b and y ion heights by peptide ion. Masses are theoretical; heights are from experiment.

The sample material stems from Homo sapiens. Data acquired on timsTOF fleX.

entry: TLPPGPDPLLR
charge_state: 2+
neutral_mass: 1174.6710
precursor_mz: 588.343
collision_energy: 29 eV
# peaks
(288.203 : 511) [y_2]  (409.245 : 230) [b_4]  (498.340 : 1000) [y_4]  (710.420 : 407) [y_6]  (767.441 : 481) [y_7]  (864.494 : 755) [y_8]  (961.547 : 652) [y_9]
//

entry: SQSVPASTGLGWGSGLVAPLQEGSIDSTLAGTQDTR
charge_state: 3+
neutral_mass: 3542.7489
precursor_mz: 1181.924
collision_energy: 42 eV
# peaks
(525.265 : 733) [y_10++]  (677.321 : 981) [y_6]  (748.358 : 791) [y_7]  (815.389 : 476) [b_9]  (928.473 : 1000) [b_10]  (980.485 : 667) [y_19++]  (1030.019 : 524) [y_20++]  (1115.072 : 486) [y_22++]  (1187.098 : 305) [y_24++]  (1550.729 : 95) [y_15]
(1571.786 : 333) [y_32++]  (1584.802 : 609) [b_17]
//

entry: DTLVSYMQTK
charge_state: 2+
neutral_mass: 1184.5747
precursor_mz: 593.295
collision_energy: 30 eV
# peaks
(217.082 : 138) [b_2]  (330.166 : 180) [b_3]  (376.219 : 94) [y_3]  (429.234 : 115) [b_4]  (507.260 : 169) [y_4]  (516.266 : 81) [b_5]  (670.323 : 214) [y_5]  (757.355 : 1000) [y_6]  (856.423 : 223) [y_7]  (969.507 : 189) [y_8]
//

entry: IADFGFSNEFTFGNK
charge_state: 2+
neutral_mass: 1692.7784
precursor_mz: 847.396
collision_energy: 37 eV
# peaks
(261.156 : 369) [y_2]  (300.155 : 676) [b_3]  (318.177 : 225) [y_3]  (447.224 : 198) [b_4]  (465.246 : 784) [y_4]  (504.245 : 622) [b_5]  (566.293 : 1000) [y_5]  (651.314 : 459) [b_6]  (713.362 : 640) [y_6]  (738.346 : 270) [b_7]
(842.404 : 559) [y_7]  (956.447 : 406) [y_8]  (981.431 : 667) [b_9]  (1043.479 : 739) [y_9]  (1128.500 : 441) [b_10]  (1190.548 : 99) [y_10]  (1229.547 : 487) [b_11]  (1247.569 : 432) [y_11]  (1376.616 : 514) [b_12]  (1394.638 : 225) [y_12]
(1433.637 : 315) [b_13]  (1509.664 : 549) [y_13]  (1547.680 : 270) [b_14]
//

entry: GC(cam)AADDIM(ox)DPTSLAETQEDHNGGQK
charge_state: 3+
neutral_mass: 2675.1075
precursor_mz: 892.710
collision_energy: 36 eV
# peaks
(289.096 : 539) [b_3]  (360.134 : 769) [b_4]  (475.161 : 798) [b_5]  (590.188 : 836) [b_6]  (657.289 : 779) [y_12++]  (703.272 : 346) [b_7]  (757.348 : 683) [y_14++]  (850.307 : 1000) [b_8]  (913.911 : 548) [y_17++]  (965.334 : 240) [b_9]
(987.429 : 644) [y_18++]  (1012.444 : 635) [y_9]  (1101.484 : 961) [y_20++]  (1158.998 : 365) [y_21++]  (1230.035 : 558) [y_23++]
//

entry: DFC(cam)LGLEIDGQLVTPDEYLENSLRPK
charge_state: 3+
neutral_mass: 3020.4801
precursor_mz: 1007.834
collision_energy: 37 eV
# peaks
(423.133 : 788) [b_3]  (536.217 : 561) [b_4]  (593.239 : 705) [b_5]  (706.323 : 583) [b_6]  (730.873 : 614) [y_12++]  (781.396 : 386) [y_13++]  (830.931 : 417) [y_14++]  (835.365 : 477) [b_7]  (843.468 : 402) [y_7]  (887.473 : 591) [y_15++]
(948.450 : 667) [b_8]  (951.502 : 447) [y_16++]  (980.013 : 485) [y_17++]  (1037.526 : 871) [y_18++]  (1063.476 : 500) [b_9]  (1094.068 : 773) [y_19++]  (1119.616 : 174) [y_9]  (1158.589 : 1000) [y_20++]  (1215.132 : 523) [y_21++]  (1243.642 : 735) [y_22++]
(1300.184 : 485) [y_23++]  (1363.685 : 220) [y_11]  (1389.668 : 227) [b_24++]  (1460.709 : 447) [b_13]
//

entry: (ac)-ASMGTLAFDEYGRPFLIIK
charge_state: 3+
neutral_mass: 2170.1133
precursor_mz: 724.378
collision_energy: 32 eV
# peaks
(332.127 : 215) [b_3]  (389.149 : 210) [b_4]  (490.197 : 150) [b_5]  (553.840 : 116) [y_9++]  (603.281 : 91) [b_6]  (674.318 : 44) [b_7]  (675.874 : 52) [y_11++]  (730.486 : 175) [y_6]  (749.409 : 189) [y_12++]  (784.927 : 1000) [y_13++]
(821.386 : 130) [b_8]  (841.469 : 438) [y_14++]  (891.993 : 261) [y_15++]  (920.504 : 231) [y_16++]  (986.024 : 115) [y_17++]  (1029.540 : 81) [y_18++]  (1106.672 : 20) [y_9]
//

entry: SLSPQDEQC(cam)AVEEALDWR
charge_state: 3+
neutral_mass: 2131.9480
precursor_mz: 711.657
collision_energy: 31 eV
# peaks
(288.155 : 466) [b_3]  (361.198 : 153) [y_2]  (476.225 : 174) [y_3]  (513.267 : 356) [b_5]  (544.772 : 504) [y_9++]  (589.309 : 1000) [y_4]  (628.294 : 284) [b_6]  (660.346 : 424) [y_5]  (688.817 : 288) [y_11++]  (753.338 : 186) [y_12++]
(757.336 : 178) [b_7]  (789.389 : 593) [y_6]  (885.395 : 153) [b_8]  (918.432 : 661) [y_7]  (923.407 : 449) [y_15++]  (966.923 : 216) [y_16++]  (1017.500 : 318) [y_8]  (1045.426 : 254) [b_9]  (1088.537 : 208) [y_9]  (1116.463 : 191) [b_10]
(1215.531 : 191) [b_11]  (1344.574 : 242) [b_12]  (1376.626 : 263) [y_11]
//

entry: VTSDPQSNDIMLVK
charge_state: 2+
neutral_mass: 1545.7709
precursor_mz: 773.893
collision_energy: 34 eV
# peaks
(359.265 : 480) [y_3]  (403.182 : 667) [b_4]  (603.390 : 1000) [y_5]  (919.492 : 195) [y_8]  (944.396 : 602) [b_9]  (1144.603 : 342) [y_10]  (1188.520 : 187) [b_11]  (1301.604 : 106) [b_12]
//

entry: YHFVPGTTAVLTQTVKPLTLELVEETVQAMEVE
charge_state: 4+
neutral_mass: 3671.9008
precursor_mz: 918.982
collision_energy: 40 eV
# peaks
(247.129 : 268) [y_2]  (376.171 : 273) [y_3]  (448.198 : 139) [b_3]  (452.222 : 392) [b_8++]  (507.212 : 368) [y_4]  (537.274 : 665) [b_10++]  (547.266 : 187) [b_4]  (578.249 : 392) [y_5]  (593.816 : 325) [b_11++]  (644.340 : 421) [b_12++]
(701.341 : 115) [b_6]  (706.308 : 407) [y_6]  (758.893 : 455) [b_14++]  (805.376 : 225) [y_7]  (872.475 : 344) [b_16++]  (906.424 : 354) [y_8]  (921.001 : 325) [b_17++]  (974.473 : 211) [b_9]  (977.543 : 583) [b_18++]  (1028.067 : 541) [b_19++]
(1073.542 : 354) [b_10]  (1084.609 : 211) [b_20++]  (1149.131 : 1000) [b_21++]  (1164.509 : 378) [y_10]  (1193.625 : 292) [y_21++]  (1205.673 : 426) [b_22++]  (1255.207 : 148) [b_23++]  (1287.673 : 53) [b_12]  (1384.250 : 306) [b_25++]  (1484.307 : 435) [b_27++]
(1548.337 : 72) [b_28++]
//

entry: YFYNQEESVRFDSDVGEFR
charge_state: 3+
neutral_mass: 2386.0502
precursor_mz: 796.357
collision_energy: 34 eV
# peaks
(311.139 : 496) [b_2]  (322.187 : 349) [y_2]  (474.202 : 504) [b_3]  (588.245 : 319) [b_4]  (607.320 : 479) [y_5]  (614.291 : 448) [y_10++]  (658.799 : 590) [b_10++]  (707.341 : 293) [y_12++]  (716.304 : 267) [b_5]  (722.347 : 203) [y_6]
(732.333 : 341) [b_11++]  (771.863 : 246) [y_13++]  (789.847 : 207) [b_12++]  (809.379 : 250) [y_7]  (836.384 : 293) [y_14++]  (845.346 : 276) [b_6]  (900.413 : 323) [y_15++]  (924.406 : 427) [y_8]  (957.435 : 517) [y_16++]  (974.389 : 293) [b_7]
(1038.967 : 1000) [y_17++]  (1112.501 : 547) [y_18++]
//

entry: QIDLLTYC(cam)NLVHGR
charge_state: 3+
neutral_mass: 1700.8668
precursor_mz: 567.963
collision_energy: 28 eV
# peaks
(232.140 : 132) [y_2]  (348.201 : 320) [y_6++]  (357.177 : 71) [b_3]  (369.199 : 397) [y_3]  (428.216 : 329) [y_7++]  (468.268 : 576) [y_4]  (470.261 : 183) [b_4]  (509.748 : 512) [y_8++]  (560.272 : 488) [y_9++]  (581.352 : 202) [y_5]
(583.345 : 178) [b_5]  (616.814 : 1000) [y_10++]  (673.356 : 249) [y_11++]  (684.393 : 156) [b_6]  (695.395 : 293) [y_6]  (730.869 : 424) [y_12++]  (787.411 : 139) [y_13++]  (855.425 : 712) [y_7]  (1007.487 : 81) [b_8]  (1018.489 : 176) [y_8]
(1119.536 : 344) [y_9]  (1121.530 : 107) [b_9]  (1232.620 : 90) [y_10]
//

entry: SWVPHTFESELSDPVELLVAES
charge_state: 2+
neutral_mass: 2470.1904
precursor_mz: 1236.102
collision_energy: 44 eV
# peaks
(373.187 : 555) [b_3]  (405.198 : 492) [y_4]  (518.282 : 523) [y_5]  (607.299 : 406) [b_5]  (631.366 : 633) [y_6]  (708.346 : 648) [b_6]  (760.409 : 1000) [y_7]  (855.415 : 414) [b_7]  (956.530 : 703) [y_9]  (984.457 : 484) [b_8]
(1071.489 : 469) [b_9]  (1071.557 : 422) [y_10]  (1158.589 : 453) [y_11]  (1200.532 : 367) [b_10]  (1313.616 : 531) [b_11]  (1400.648 : 367) [b_12]  (1515.675 : 445) [b_13]  (1616.790 : 312) [y_15]
//